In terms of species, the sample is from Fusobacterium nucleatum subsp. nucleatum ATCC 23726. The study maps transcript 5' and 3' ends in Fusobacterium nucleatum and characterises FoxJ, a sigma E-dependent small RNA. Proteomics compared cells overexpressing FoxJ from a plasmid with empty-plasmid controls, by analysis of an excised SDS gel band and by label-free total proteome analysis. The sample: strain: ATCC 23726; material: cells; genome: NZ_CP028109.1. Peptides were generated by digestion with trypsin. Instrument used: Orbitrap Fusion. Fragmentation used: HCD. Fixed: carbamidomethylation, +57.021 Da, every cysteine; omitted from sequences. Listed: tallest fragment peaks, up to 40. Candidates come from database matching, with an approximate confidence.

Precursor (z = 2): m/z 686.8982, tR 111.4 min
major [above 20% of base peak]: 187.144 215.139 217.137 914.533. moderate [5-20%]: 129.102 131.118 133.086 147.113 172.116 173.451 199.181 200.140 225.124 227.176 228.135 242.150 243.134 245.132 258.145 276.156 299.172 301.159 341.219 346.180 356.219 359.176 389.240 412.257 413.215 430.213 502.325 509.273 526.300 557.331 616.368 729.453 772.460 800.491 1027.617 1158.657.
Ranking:
- TLMINAINILEK [0.99]
Chemical formula: C61H109N15O18S | Precursor error: +1.7 ppm | Bonds covered: 10 of 11 | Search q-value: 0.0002 | Protein: DNA polymerase III PolC-type (polC, D5RFY0) | Residues whose order the peaks leave open: T1-L2
Identified fragments: 187.144 [a2], 215.139 [b2], 914.533 [y8], 217.137 [internal LM-CO], 299.172 [internal INA], 616.368 [y5], 1027.617 [y9], 389.240 [y3], 228.135 [internal IN], 243.134 [internal LE], 346.180 [b3], 729.453 [y6], 413.215 [internal NAIN], 1158.657 [y10], 147.113 [y1], 800.491 [y7], 341.219 [internal INI], 356.219 [internal ILE], 502.325 [y4], 199.181 [internal IL-CO], 129.102 [y1-H2O], 245.132 [internal LM], 276.156 [y2], 225.124 [internal LE-H2O], 430.213 [internal MINA], 227.176 [internal IL], 200.140 [internal IN-CO], 412.257 [internal INAI], 359.176 [internal MIN], 258.145 [y2-H2O]